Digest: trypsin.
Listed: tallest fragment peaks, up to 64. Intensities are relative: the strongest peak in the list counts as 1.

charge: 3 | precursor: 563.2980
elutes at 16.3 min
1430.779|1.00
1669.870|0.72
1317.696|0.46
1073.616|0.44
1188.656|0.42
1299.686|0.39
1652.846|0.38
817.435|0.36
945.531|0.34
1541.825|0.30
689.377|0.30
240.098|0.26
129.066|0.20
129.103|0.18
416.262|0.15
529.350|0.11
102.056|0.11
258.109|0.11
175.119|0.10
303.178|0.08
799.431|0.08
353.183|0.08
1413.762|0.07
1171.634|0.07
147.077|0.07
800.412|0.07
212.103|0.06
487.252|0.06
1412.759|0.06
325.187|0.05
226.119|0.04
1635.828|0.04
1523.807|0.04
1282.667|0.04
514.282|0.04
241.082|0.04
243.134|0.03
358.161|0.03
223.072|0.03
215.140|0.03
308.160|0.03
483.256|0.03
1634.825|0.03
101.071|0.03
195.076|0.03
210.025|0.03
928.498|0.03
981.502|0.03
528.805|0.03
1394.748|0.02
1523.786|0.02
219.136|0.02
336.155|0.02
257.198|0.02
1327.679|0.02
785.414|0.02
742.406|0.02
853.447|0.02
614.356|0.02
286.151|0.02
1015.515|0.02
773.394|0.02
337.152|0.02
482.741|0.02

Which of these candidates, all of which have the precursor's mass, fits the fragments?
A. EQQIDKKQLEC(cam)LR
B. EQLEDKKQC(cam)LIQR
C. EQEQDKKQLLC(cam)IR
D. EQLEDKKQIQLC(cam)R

The peptide is EQLEDKKQC(cam)LIQR (B). A count of matched b and y ions gives 3 for A, 11 for B, 3 for C and 9 for D.

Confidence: secure, 99%
Fragment matches:
imm(Q) 101.071
a1+ 102.056
y1+ 175.119
int LE-CO 215.140
b2-H2O+ 240.098
b2-NH3+ 241.082
int LE 243.134
int KK 257.198
b2+ 258.109
y2-NH3+ 286.151
y2+ 303.178
b3-H2O+ 353.183
int LED 358.161
y3+ 416.262
y8-NH3++ 528.805
y4+ 529.350
y5+ 689.377
y6-NH3+ 800.412
y6+ 817.435
b7-H2O+ 853.447
y7-NH3+ 928.498
y7+ 945.531
b8-H2O+ 981.502
y9-NH3+ 1171.634
y9+ 1188.656
y10-H2O+ 1299.686
y10+ 1317.696
y11-H2O+ 1412.759
y11-NH3+ 1413.762
y11+ 1430.779
y12-NH3+ 1541.825